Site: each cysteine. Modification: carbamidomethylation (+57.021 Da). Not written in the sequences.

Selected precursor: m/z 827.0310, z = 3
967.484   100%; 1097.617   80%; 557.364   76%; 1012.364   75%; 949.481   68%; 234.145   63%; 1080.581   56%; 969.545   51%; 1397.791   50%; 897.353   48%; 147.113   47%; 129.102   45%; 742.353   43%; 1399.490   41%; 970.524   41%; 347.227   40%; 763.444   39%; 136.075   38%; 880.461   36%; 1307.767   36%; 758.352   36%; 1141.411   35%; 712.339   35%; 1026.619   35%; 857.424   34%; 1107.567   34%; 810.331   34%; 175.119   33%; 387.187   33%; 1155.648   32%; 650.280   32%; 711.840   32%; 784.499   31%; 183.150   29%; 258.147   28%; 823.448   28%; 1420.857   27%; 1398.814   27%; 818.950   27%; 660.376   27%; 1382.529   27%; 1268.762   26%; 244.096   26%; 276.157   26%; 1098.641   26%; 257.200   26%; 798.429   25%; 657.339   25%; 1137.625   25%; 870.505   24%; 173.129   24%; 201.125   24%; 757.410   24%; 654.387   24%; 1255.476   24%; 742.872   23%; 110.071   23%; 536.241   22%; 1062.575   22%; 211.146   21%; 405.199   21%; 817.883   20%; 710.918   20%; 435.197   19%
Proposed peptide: KPLSSFYGSIGSNEDSCNMEEK 99%
Elemental formula: C103H159N27O40S2; Calculated monoisotopic mass: 2478.0679 Da; Precursor error: +1.3 ppm; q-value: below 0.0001; From protein: Zinc finger protein 185 with LIM domain (ZNF185, A0A3Q1MPD6); Species: Bos taurus; Neutral mass: 2478.071 Da; Order not fixed by the main ion series: K1-F6, G11-S12, S16-C17
What each peak is:
147.113,y1
276.157,y2
405.199,y3
536.241,y4
650.280,y5
897.353,y7
1012.364,y8
1141.411,y9
1255.476,y10
1399.490,y12
660.376,b6
823.448,b7
880.461,b8
967.484,b9
1080.581,b10
129.102,y1-H2O
258.147,y2-H2O
387.187,y3-H2O
949.481,b9-H2O
1062.575,b10-H2O
136.075,immonium Y

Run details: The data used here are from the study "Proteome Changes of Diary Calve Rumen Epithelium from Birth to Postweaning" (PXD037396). The biological source of the sample is Bos taurus. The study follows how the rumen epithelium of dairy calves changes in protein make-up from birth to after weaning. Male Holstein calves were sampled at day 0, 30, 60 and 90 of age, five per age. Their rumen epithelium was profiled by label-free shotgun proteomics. Digestion enzyme: trypsin. The peptide ions were fragmented by HCD; the mass spectrometer was Q Exactive HF.